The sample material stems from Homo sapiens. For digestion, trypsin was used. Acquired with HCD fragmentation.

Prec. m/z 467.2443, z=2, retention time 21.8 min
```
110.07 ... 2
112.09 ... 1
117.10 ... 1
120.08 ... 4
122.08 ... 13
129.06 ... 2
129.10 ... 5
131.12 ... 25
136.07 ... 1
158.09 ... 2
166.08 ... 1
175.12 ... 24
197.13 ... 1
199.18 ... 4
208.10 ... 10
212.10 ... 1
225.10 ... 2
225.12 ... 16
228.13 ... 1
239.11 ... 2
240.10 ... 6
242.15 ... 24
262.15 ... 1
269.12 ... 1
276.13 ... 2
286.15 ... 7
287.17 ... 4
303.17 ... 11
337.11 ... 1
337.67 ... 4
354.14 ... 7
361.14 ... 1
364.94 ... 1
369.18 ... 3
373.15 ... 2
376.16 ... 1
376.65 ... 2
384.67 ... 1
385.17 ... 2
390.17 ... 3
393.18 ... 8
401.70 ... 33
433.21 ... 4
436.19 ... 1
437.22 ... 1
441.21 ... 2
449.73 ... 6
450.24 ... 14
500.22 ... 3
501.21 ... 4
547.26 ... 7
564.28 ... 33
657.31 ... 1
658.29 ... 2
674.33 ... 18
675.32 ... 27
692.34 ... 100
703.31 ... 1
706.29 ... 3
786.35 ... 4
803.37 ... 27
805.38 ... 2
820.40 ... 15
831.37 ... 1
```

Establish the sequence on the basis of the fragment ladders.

The precursor ion (m/z 467.2443, charge 2+) has a neutral mass of 932.474 Da.

y series, read from the C-terminus, beginning at water plus a proton (19.018):
y1 175.12: +156.10 = R
y2 303.17: +128.05 = Q
y3 450.24: +147.07 = F
y4 564.28: +114.04 = N
y5 692.34: +128.06 = Q
y6 820.40: +128.06 = Q
From the last y ion up to MH+: 113.08 = L/I

The peptide in the match is IQQNFQR, at 932.483 Da by calculation. The ladders do not distinguish L from I.

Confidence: 99%
Fragment ions: Imm-R-NH3 (112.09), Imm-F (120.08), y1-NH3 (158.09), y1 (175.12), b2-NH3 (225.12), b2 (242.15), int FQ (276.13), y2-NH3 (286.15), y2 (303.17), int QNF (390.17), y3-NH3 (433.21), y3 (450.24), y4-NH3 (547.26), y4 (564.28), y5-NH3 (675.32), y5 (692.34), y6-NH3 (803.37), y6 (820.40)